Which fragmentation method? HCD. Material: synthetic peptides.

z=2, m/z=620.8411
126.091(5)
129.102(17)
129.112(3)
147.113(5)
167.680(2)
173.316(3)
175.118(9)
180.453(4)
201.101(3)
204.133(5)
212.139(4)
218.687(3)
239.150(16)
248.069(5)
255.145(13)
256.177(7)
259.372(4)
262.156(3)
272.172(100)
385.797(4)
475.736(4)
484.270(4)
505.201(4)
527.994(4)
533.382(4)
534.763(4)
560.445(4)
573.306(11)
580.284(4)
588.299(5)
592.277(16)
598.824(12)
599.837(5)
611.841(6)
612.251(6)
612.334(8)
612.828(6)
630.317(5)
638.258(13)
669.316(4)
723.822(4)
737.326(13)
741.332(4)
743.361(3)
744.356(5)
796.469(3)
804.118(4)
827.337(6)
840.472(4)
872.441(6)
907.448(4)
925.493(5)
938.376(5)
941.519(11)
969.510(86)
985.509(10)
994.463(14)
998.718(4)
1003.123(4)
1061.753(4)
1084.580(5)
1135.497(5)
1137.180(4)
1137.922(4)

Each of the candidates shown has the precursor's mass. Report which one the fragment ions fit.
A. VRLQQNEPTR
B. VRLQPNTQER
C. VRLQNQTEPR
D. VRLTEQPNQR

C

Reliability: confident
Interpreted peaks: 272.172 (y2), 969.510 (b8), 239.150 (b2-NH3), 255.145 (y2-NH3), 941.519 (a8), 985.509 (y8), 175.118 (y1), 612.334 (prec-NH3 2+), 256.177 (b2), 611.841 (prec-H2O 2+), 630.317 (y5), 744.356 (y6), 840.472 (b7), 129.112 (immonium R)